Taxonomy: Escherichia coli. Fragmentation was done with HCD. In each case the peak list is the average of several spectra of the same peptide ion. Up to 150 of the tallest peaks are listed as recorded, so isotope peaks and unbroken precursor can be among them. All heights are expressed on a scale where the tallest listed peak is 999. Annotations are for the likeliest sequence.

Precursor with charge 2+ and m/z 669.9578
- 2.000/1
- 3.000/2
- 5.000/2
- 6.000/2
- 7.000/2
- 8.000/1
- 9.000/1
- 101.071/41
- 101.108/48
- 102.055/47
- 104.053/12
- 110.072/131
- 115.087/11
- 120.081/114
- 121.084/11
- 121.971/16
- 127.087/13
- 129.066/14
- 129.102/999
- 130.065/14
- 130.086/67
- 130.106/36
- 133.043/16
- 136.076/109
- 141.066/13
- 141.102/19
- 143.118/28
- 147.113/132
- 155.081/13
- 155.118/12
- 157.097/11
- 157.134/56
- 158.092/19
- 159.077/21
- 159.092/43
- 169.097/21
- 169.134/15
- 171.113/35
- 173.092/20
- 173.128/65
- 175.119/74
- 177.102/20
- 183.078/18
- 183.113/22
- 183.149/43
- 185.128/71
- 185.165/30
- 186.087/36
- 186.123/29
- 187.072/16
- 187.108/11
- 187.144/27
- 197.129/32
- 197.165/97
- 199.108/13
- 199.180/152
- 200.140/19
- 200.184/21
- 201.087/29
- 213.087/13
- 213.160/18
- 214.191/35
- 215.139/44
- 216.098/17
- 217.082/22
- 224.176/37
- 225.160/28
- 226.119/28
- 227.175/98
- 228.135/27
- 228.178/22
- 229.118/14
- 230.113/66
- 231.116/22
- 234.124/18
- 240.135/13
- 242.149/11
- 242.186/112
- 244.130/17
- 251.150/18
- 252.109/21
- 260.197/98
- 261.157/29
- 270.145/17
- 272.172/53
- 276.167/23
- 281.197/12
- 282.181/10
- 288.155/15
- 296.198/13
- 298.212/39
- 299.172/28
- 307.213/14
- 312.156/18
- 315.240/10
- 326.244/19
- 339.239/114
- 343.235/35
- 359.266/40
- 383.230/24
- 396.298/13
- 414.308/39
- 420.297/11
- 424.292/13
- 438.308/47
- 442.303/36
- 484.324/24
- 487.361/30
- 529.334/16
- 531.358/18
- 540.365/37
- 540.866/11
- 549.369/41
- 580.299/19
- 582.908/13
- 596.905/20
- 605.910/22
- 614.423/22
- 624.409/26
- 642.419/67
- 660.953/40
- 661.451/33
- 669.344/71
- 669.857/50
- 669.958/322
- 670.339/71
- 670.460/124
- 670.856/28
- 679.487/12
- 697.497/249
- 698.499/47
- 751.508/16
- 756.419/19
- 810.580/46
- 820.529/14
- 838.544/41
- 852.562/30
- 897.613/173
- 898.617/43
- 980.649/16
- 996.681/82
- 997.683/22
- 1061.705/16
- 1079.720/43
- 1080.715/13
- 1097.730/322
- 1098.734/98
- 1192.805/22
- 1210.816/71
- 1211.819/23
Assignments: 147.113 -> y1; 260.197 -> y2; 359.266 -> y3; 487.361 -> y4; 697.497 -> y6; 810.580 -> y7; 897.613 -> y8; 996.681 -> y9; 1097.730 -> y10; 549.369 -> y10²⁺; 1210.816 -> y11; 605.910 -> y11²⁺; 242.186 -> b2; 343.235 -> b3; 442.303 -> b4; 529.334 -> b5; 642.419 -> b6; 852.562 -> b8; 980.649 -> b9; 1079.720 -> b10; 540.365 -> b10²⁺; 1192.805 -> b11; 596.905 -> b11²⁺; 129.102 -> y1-H2O; 130.086 -> y1-NH3; 224.176 -> b2-H2O; 225.160 -> b2-NH3; 424.292 -> b4-H2O; 624.409 -> b6-H2O; 1061.705 -> b10-H2O; 531.358 -> b10-H2O²⁺; 101.108 -> a1; 214.191 -> a2; 315.240 -> a3; 414.308 -> a4; 614.423 -> a6; 660.953 -> precursor-H2O²⁺; 669.958 -> precursor²⁺; 270.145 -> int. TVS-H2O; 288.155 -> int. TVS; 339.239 -> int. PLK; 438.308 -> int. PLKV; 130.106 -> y1-H2O M+1; 540.866 -> b10²⁺ M+1; 661.451 -> precursor-H2O²⁺ M+1; 670.460 -> precursor²⁺ M+1; 698.499 -> y6 M+1; 898.617 -> y8 M+1; 997.683 -> y9 M+1; 1080.715 -> b10 M+1; 1098.734 -> y10 M+1; 1211.819 -> y11 M+1
Peptide candidates:
* KITVSIPLKVLK (prob. 0.99)
Calculated monoisotopic mass: 1337.9010 Da
Stretches of unproven order: P7-L8